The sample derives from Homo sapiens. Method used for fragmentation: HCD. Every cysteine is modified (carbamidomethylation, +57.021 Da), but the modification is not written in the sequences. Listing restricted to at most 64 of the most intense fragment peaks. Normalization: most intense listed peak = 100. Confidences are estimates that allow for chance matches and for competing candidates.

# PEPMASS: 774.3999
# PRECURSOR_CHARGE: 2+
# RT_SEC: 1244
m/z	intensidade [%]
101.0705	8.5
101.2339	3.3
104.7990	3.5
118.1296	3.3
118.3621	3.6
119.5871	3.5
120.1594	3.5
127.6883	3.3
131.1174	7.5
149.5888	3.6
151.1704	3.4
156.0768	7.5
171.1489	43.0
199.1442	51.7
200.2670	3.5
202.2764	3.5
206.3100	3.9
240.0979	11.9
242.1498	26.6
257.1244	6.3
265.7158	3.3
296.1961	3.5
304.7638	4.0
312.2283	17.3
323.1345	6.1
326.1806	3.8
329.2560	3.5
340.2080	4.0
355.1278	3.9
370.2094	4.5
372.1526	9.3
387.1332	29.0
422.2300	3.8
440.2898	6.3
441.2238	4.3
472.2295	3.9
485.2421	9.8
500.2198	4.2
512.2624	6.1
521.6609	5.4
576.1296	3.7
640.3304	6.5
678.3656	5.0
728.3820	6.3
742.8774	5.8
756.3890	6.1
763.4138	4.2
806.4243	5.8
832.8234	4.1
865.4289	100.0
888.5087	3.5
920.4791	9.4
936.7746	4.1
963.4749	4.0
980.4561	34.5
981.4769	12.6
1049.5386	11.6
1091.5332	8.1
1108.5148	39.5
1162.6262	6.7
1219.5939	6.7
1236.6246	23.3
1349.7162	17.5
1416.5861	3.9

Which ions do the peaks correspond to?
y1 +H	156.0768
y3 +RE	441.2238
y4 +A	512.2624
y7 +PQQ	865.4289
y8 +D	980.4561
y9 +Q	1108.5148
b2 +VV	199.1442
b3 +L	312.2283
b4 +Q	440.2898
a2	171.1489
internal LQ	242.1498
internal QQ	257.1244
internal LQQ	370.2094
internal QQD	372.1526
imm(Q)	101.0705

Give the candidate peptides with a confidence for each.
VVLQQDPQQAREH
How sure: 0.99

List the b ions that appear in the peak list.
b2, b3 and b4.

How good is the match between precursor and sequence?
The calculated m/z comes out at 774.3999, for an error of 0.0 ppm.

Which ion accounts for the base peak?
m/z 865.4289 is labelled y7, which refers to the last 7 residues (PQQAREH), charge 1+.